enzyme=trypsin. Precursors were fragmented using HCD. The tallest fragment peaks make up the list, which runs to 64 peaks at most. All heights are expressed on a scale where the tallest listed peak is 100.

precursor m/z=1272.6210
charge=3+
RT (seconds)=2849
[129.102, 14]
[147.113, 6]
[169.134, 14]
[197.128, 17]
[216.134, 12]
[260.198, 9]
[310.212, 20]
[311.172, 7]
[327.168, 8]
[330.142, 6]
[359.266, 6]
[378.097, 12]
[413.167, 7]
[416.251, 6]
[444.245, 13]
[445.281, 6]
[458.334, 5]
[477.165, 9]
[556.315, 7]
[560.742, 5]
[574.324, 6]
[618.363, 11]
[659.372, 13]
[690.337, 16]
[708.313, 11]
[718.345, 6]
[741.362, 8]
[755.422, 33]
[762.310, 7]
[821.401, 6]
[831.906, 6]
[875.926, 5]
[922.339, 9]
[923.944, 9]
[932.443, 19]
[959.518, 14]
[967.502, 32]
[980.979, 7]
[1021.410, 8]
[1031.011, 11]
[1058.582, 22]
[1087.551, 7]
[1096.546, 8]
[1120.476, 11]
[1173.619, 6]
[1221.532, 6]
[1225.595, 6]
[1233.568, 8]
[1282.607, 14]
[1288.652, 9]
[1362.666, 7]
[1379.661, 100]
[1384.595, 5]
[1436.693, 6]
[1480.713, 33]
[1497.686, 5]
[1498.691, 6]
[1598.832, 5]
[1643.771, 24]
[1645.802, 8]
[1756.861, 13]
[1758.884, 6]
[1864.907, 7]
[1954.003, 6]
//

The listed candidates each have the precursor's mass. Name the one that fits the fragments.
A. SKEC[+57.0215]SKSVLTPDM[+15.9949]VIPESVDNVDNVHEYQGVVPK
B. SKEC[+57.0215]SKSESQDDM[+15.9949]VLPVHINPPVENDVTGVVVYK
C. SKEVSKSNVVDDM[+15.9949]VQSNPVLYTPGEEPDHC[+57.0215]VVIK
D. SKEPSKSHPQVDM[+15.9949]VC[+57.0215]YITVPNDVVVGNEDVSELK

C = SKEVSKSNVVDDM[+15.9949]VQSNPVLYTPGEEPDHC[+57.0215]VVIK.

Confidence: firm
Fragment assignments: {"147.11": "y1+", "260.20": "y2+", "359.27": "y3+", "458.33": "y4+", "618.36": "y5+", "755.42": "y6+", "967.50": "y8+", "1096.55": "y9+", "1225.60": "y10+", "1282.61": "y11+", "1379.66": "y12+", "690.34": "y12++", "1480.71": "y13+", "1643.77": "y14+", "1756.86": "y15+", "1864.91": "y33++", "216.13": "b2+", "444.25": "b4+", "659.37": "b6+", "959.52": "b9+", "1058.58": "b10+", "1173.62": "b11+", "1288.65": "b12+", "718.35": "b13++", "831.91": "b15++", "932.44": "b17++", "980.98": "b18++", "129.10": "y1-H2O+", "327.17": "b3-H2O+", "1645.80": "b15-NH3+", "923.94": "b17-NH3++", "416.25": "a4+", "169.13": "internal PV-CO", "197.13": "internal PV", "310.21": "internal PVL", "311.17": "internal NPV", "330.14": "internal QSN", "378.10": "internal DDM[+15.9949]", "413.17": "internal PGEE", "477.17": "internal VDDM[+15.9949]", "574.32": "internal PVLYT", "708.31": "internal PDHC[+57.0215]VV"}